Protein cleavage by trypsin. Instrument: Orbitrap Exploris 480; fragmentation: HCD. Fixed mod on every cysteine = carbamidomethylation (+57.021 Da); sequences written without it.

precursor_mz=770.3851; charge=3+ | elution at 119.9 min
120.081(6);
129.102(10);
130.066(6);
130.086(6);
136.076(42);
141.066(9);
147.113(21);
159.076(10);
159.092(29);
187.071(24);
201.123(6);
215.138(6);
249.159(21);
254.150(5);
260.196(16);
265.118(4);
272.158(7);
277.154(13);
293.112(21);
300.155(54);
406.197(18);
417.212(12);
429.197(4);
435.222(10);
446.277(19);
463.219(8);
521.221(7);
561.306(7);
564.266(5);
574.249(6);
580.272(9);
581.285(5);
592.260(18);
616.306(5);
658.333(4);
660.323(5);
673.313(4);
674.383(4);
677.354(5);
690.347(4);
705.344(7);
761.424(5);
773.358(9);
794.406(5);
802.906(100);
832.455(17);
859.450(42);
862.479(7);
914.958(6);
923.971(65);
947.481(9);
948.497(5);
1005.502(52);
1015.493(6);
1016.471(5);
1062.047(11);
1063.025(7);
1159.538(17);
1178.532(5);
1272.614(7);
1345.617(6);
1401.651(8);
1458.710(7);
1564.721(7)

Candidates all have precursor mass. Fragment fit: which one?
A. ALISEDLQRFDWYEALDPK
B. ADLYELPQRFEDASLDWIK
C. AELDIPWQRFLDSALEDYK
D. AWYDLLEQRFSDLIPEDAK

B (ADLYELPQRFEDASLDWIK). Matched b and y fragment ions: 3 for A, 19 for B, 2 for C and 2 for D.

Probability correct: 99%
Ion assignments: immonium F at 120.081, y1-H2O at 129.102, y1-NH3 at 130.086, immonium Y at 136.076, y1 at 147.113, a2 at 159.076, immonium W at 159.092, b2 at 187.071, internal SL at 201.123, internal LY-CO at 249.159, y2 at 260.196, internal YE-CO at 265.118, a3 at 272.158, internal LY at 277.154, internal YE at 293.112, b3 at 300.155, internal LYE at 406.197, a4 at 435.222, y3 at 446.277, b4 at 463.219, internal DLYE at 521.221, y4 at 561.306, a5 at 564.266, b5-H2O at 574.249, b5 at 592.260, internal PQRFE at 658.333, y5 at 674.383, a6 at 677.354, y11++ at 690.347, b6 at 705.344, y6 at 761.424, internal PQRFED at 773.358, y13++ at 802.906, y7 at 832.455, y14++ at 859.450, y15-H2O++ at 914.958, y15++ at 923.971, y8 at 947.481, y16++ at 1005.502, b17-H2O++ at 1016.471, y17++ at 1062.047